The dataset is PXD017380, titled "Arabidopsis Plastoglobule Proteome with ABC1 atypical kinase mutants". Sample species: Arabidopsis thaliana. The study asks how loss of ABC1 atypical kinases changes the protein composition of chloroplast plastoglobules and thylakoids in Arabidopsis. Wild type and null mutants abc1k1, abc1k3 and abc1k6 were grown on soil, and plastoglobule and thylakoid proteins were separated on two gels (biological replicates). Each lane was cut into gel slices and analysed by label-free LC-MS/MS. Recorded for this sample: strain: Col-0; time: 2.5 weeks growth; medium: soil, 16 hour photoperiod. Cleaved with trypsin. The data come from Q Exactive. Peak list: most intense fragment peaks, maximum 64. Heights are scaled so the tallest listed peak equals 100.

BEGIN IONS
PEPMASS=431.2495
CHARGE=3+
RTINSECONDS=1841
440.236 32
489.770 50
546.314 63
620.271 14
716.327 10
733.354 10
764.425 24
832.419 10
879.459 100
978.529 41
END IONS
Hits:
#1 TVLVDNKDFLK: highly likely, 90%
Mods: none; Molecular formula: C59H98N14O18; Precursor error: +6.4 ppm
Explained peaks: y6 at 764.425 | y7 at 879.459 | y7(2+) at 440.236 | y8 at 978.529 | y8(2+) at 489.770 | y9(2+) at 546.314